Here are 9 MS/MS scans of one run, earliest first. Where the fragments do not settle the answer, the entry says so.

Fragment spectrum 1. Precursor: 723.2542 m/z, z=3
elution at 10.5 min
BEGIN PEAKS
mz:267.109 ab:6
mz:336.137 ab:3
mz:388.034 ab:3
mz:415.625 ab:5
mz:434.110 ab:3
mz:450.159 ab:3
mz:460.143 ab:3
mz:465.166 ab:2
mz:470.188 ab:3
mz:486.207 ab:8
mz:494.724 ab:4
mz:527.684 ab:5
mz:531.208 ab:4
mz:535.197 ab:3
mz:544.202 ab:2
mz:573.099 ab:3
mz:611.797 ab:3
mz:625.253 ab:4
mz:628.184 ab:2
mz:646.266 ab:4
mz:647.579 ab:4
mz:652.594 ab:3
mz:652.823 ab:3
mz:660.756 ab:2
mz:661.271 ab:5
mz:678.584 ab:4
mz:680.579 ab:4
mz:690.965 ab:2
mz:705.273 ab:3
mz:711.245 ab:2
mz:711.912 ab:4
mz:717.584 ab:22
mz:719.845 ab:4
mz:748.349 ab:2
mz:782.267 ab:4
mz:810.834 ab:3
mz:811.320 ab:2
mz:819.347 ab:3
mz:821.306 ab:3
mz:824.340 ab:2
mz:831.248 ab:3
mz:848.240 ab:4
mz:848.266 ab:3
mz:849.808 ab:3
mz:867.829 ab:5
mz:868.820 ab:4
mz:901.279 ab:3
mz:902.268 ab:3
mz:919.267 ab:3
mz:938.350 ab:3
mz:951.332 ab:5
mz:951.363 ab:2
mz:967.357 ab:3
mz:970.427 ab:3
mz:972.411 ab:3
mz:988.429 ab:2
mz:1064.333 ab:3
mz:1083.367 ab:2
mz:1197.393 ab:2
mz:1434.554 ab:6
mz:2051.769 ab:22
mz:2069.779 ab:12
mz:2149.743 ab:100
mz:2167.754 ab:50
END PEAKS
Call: EHS[Phospho]PDSDAYNS[Phospho]GDDKNEK 0.70; alternatively EHS[Phospho]PDSDAY[Phospho]NSGDDKNEK 0.20
Explained peaks for the leading candidate:
* 748.349 = y6
* 660.756 = y11(2+)
* 867.829 = y15(2+)
* 951.332 = y16(2+)
* 267.109 = b2
* 434.110 = b3
* 848.240 = b7
* 919.267 = b8
* 460.143 = b8(2+)
* 988.429 = y9-H3PO4
* 494.724 = y9-H3PO4(2+)
* 535.197 = y9-NH3(2+)
* 628.184 = b5-H2O
* 415.625 = b7-H2O(2+)
* 821.306 = b8-H3PO4
* 901.279 = b8-H2O
* 1064.333 = b9-H2O
* 717.584 = p-NH3(3+)
* 2167.754 = p

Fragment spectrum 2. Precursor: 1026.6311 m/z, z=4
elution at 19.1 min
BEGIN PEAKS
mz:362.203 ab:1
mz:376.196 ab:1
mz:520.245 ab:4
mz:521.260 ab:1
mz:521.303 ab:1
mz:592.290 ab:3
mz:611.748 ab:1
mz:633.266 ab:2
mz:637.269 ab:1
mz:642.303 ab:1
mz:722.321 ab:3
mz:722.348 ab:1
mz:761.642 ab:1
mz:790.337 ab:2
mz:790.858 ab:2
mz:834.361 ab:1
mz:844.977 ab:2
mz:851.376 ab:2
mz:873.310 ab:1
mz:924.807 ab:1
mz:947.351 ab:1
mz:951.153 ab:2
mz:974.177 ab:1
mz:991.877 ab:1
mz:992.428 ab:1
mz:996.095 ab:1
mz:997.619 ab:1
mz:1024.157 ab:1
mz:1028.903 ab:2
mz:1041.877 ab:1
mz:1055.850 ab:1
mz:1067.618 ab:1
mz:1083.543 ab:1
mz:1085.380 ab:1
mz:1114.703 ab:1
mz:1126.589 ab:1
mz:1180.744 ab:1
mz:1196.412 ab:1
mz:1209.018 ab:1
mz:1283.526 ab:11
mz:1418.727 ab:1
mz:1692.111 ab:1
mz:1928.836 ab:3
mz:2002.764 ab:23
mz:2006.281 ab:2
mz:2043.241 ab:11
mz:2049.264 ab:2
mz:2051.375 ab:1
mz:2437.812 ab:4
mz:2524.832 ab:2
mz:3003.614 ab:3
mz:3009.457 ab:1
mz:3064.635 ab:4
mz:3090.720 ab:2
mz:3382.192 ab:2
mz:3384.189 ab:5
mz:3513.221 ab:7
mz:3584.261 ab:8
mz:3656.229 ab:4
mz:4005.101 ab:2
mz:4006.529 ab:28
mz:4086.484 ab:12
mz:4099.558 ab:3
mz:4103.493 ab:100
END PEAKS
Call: HNSDAHSTTSSASPAQS[Phospho]PC[Carbamidomethyl]YSNQSDDGS[Phospho]DTEMASGSNR 0.10; alternatively HNSDAHSTTSSASPAQSPC[Carbamidomethyl]YS[Phospho]NQSDDGS[Phospho]DTEMASGSNR 0.05; alternatively HNSDAHSTTSSASPAQSPC[Carbamidomethyl]YSNQS[Phospho]DDGS[Phospho]DTEMASGSNR 0.05; alternatively HNSDAHSTTSSASPAQS[Phospho]PC[Carbamidomethyl]YSNQSDDGSDT[Phospho]EMASGSNR 0.05; alternatively another sequence or form 0.75
Explained peaks for the leading candidate:
* 376.196 = y3
* 520.245 = y5
* 722.321 = y7
* 851.376 = y8
* 2524.832 = y22
* 1283.526 = b13
* 790.337 = b16(2+)
* 3382.192 = b31
* 3513.221 = b32
* 3584.261 = b33
* 2002.764 = y19-H3PO4
* 1041.877 = y19-H2O(2+)
* 633.266 = b13-H2O(2+)
* 4103.493 = p

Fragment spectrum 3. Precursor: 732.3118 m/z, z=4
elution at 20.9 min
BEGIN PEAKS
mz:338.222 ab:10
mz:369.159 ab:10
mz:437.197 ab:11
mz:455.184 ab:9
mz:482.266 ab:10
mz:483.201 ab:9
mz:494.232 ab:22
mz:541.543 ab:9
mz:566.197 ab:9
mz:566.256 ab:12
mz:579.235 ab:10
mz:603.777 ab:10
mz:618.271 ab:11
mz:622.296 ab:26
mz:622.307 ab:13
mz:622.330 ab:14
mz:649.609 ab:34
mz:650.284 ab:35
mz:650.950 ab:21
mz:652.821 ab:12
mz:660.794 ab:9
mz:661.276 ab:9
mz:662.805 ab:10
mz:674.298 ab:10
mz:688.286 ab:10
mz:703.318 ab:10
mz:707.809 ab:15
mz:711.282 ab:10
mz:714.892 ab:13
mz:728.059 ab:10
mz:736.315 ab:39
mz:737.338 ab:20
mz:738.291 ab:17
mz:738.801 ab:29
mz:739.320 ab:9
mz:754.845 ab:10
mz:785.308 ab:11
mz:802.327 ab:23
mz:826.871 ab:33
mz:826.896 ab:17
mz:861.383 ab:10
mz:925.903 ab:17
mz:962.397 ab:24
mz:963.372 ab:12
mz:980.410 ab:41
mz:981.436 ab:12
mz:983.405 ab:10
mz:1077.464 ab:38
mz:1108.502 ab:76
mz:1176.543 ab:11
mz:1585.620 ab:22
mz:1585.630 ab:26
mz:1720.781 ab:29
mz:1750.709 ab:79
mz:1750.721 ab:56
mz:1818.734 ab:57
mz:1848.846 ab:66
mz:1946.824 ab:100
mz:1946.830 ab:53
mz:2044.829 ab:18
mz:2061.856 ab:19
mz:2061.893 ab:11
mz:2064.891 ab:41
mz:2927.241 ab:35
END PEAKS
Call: HQEVQDQDPVFQGSDSSGYQS[Phospho]DHKK 0.70; alternatively HQEVQDQDPVFQGSDSSGY[Phospho]QSDHKK 0.15; alternatively another sequence or form 0.15
Explained peaks for the leading candidate:
* 738.291 = y13(2+)
* 802.327 = y14(2+)
* 1750.709 = y15
* 1946.830 = y17
* 649.609 = y17(3+)
* 2061.856 = y18
* 494.232 = b4
* 622.296 = b5
* 369.159 = b6(2+)
* 980.410 = b8
* 1077.464 = b9
* 1176.543 = b10
* 754.845 = b13(2+)
* 660.794 = y12-H3PO4(2+)
* 1585.630 = y14-H2O
* 826.871 = y15-H3PO4(2+)
* 1848.846 = y17-H3PO4
* 2044.829 = y18-NH3
* 962.397 = b8-H2O
* 963.372 = b8-NH3
* 707.809 = p-H3PO4(4+)
* 728.059 = p-NH3(4+)

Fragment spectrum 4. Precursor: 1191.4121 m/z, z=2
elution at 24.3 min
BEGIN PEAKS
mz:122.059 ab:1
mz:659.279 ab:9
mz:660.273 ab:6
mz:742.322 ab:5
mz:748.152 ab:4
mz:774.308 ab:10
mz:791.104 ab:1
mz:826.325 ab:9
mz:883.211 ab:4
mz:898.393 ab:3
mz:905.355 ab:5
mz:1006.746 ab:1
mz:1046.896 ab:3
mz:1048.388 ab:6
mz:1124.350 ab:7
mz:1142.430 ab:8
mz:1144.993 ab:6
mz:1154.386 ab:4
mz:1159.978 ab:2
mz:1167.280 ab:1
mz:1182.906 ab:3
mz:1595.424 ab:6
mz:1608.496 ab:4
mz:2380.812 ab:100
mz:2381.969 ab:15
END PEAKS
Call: RVSADS[Phospho]EEDS[Phospho]DEQDPGQWDG 0.25; alternatively RVS[Phospho]ADSEEDS[Phospho]DEQDPGQWDG 0.25; alternatively RVS[Phospho]ADS[Phospho]EEDSDEQDPGQWDG 0.15; alternatively another sequence or form 0.35
Explained peaks for the leading candidate:
* 659.279 = y6
* 774.308 = y7
* 1608.496 = b13
* 1142.430 = p-H3PO4(2+)
* 1182.906 = p-NH3(2+)

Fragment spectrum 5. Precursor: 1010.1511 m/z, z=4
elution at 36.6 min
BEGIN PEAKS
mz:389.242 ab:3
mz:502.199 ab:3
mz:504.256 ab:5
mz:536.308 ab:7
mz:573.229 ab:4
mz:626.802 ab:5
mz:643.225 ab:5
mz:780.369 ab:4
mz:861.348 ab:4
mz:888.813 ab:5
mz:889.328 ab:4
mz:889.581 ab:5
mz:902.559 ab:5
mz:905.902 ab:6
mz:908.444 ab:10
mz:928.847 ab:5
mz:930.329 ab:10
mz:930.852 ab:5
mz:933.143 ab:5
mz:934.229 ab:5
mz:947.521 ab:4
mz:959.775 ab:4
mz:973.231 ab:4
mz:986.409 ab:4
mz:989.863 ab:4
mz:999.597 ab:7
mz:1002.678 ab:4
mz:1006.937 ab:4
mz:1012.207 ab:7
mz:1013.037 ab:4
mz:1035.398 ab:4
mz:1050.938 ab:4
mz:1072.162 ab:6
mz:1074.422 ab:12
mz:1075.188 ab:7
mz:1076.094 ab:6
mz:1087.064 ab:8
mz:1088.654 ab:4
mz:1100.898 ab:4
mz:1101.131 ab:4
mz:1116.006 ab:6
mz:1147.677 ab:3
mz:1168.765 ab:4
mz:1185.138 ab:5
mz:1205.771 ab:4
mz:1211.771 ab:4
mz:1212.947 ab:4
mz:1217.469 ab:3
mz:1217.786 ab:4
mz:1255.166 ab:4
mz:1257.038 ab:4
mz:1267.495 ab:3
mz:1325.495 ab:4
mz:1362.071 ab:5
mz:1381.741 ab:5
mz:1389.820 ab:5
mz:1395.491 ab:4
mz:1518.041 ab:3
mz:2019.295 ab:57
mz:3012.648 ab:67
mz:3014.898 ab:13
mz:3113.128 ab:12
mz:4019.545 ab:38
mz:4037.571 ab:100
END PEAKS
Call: RSDVQEES[Phospho]EGS[Phospho]DTDDNKDSAAFEDNEVQDEFLEK 0.10; alternatively RSDVQEESEGS[Phospho]DT[Phospho]DDNKDSAAFEDNEVQDEFLEK 0.05; alternatively RS[Phospho]DVQEES[Phospho]EGSDTDDNKDSAAFEDNEVQDEFLEK 0.05; alternatively RSDVQEES[Phospho]EGSDT[Phospho]DDNKDSAAFEDNEVQDEFLEK 0.05; alternatively another sequence or form 0.75
Explained peaks for the leading candidate:
* 389.242 = y3
* 536.308 = y4
* 780.369 = y6
* 908.444 = y7
* 504.256 = y8(2+)
* 1035.398 = b18-H3PO4(2+)
* 3113.128 = b27-NH3
* 2019.295 = p(2+)
* 4037.571 = p

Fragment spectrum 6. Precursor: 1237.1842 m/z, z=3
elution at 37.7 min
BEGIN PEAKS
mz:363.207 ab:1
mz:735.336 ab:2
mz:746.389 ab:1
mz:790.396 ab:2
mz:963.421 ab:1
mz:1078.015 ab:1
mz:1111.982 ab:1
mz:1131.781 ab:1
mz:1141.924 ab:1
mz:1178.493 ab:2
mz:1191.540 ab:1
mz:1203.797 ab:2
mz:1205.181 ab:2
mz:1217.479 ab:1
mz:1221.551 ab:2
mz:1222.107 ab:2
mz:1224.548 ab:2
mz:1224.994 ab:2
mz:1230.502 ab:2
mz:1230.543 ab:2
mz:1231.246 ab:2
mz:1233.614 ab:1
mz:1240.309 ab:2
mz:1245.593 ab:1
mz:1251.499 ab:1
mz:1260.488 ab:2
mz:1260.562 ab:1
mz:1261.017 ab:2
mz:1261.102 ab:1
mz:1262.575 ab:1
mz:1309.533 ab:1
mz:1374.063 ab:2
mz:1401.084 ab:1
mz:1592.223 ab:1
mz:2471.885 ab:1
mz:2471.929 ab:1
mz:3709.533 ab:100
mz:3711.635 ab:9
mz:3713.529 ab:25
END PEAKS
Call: ESIAESKS[Phospho]PEMSMQEDC[Carbamidomethyl]ISDIAPMQTDEQTNK 0.35; alternatively ES[Phospho]IAESKSPEMSMQEDC[Carbamidomethyl]ISDIAPMQTDEQTNK 0.10; alternatively ESIAES[Phospho]KSPEMSMQEDC[Carbamidomethyl]ISDIAPMQTDEQTNK 0.10; alternatively another sequence or form 0.45
Explained peaks for the leading candidate:
* 1191.540 = y10
* 1262.575 = y11
* 1111.982 = y19(2+)
* 1374.063 = b24(2+)
* 1251.499 = b11-H2O
* 3709.533 = p

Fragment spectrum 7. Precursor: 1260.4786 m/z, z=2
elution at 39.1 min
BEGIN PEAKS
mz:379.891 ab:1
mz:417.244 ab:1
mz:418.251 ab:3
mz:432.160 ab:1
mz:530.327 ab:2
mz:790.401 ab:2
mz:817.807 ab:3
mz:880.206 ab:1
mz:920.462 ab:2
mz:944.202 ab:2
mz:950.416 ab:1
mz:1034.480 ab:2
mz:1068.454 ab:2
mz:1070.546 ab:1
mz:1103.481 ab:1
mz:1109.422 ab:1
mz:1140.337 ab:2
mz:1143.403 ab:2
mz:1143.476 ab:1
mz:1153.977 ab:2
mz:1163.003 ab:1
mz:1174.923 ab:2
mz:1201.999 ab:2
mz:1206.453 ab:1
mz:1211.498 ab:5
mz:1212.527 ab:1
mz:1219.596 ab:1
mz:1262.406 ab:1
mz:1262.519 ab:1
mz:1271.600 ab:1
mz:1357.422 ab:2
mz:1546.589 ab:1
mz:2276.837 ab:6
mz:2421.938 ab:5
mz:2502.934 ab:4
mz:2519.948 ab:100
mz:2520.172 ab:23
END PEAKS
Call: TAAGEYDS[Phospho]VSES[Phospho]EDEEMLEIR 0.20; alternatively TAAGEYDS[Phospho]VS[Phospho]ESEDEEMLEIR 0.20; alternatively TAAGEY[Phospho]DSVS[Phospho]ESEDEEMLEIR 0.15; alternatively T[Phospho]AAGEYDSVSES[Phospho]EDEEMLEIR 0.10; alternatively another sequence or form 0.35
Explained peaks for the leading candidate:
* 417.244 = y3
* 530.327 = y4
* 790.401 = y6
* 1034.480 = y8
* 1546.589 = y12
* 2276.837 = y18
* 1357.422 = b12
* 2519.948 = p

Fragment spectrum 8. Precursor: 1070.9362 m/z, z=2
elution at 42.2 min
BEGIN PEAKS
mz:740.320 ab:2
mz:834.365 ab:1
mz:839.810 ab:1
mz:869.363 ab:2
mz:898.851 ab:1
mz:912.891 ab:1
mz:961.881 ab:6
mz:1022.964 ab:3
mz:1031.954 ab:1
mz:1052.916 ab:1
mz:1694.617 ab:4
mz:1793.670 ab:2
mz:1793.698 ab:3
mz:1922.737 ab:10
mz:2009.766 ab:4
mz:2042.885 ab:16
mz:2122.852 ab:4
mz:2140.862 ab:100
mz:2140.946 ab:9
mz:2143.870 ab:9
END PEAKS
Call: SKHEEEEWT[Phospho]DDDLVESL 0.90
Explained peaks:
* 740.320 = b6
* 869.363 = b7
* 1694.617 = b13
* 1793.698 = b14
* 1922.737 = b15
* 961.881 = b15(2+)
* 2009.766 = b16
* 912.891 = b15-H3PO4(2+)
* 2140.862 = p

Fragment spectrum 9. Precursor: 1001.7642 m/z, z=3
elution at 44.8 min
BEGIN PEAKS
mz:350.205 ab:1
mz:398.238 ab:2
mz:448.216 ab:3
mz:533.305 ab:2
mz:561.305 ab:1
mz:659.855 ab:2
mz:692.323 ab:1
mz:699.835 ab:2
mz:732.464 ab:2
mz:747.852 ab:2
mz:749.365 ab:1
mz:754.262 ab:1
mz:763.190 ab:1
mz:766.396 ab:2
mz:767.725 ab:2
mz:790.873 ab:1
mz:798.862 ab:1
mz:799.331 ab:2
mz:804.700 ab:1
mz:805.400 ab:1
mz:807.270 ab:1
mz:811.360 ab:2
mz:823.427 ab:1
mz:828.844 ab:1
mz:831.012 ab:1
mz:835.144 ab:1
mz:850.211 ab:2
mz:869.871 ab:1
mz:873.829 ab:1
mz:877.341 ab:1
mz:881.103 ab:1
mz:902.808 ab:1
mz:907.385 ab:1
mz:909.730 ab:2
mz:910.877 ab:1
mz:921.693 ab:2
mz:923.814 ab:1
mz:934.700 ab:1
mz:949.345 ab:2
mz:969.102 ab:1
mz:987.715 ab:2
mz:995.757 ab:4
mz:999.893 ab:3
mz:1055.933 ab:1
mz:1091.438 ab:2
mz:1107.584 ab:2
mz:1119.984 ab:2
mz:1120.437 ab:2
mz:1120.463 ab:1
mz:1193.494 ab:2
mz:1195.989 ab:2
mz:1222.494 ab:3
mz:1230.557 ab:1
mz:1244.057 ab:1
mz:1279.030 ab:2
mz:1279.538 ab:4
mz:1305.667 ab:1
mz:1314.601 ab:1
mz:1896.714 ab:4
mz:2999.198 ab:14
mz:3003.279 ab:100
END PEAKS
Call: YNAVLGFGALTPTS[Phospho]PQSSHPDS[Phospho]PENEK 0.40; alternatively YNAVLGFGALTPTSPQSS[Phospho]HPDS[Phospho]PENEK 0.15; alternatively YNAVLGFGALTPTSPQS[Phospho]SHPDS[Phospho]PENEK 0.10; alternatively YNAVLGFGALTPTS[Phospho]PQSS[Phospho]HPDSPENEK 0.05; alternatively another sequence or form 0.30
Explained peaks for the leading candidate:
* 1896.714 = y16
* 1055.933 = y18(2+)
* 1091.438 = y19(2+)
* 1193.494 = y21(2+)
* 448.216 = b4
* 561.305 = b5
* 1107.584 = b11
* 1305.667 = b13
* 1314.601 = y25-H3PO4(2+)
* 805.400 = b8-NH3
* 533.305 = a5
* 969.102 = p-H3PO4(3+)
* 995.757 = p-H2O(3+)
* 3003.279 = p

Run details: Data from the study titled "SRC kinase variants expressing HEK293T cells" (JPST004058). Sampled organism(s): Homo sapiens. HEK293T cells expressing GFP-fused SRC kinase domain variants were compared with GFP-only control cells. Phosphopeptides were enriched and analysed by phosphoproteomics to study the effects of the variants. enzyme=trypsin.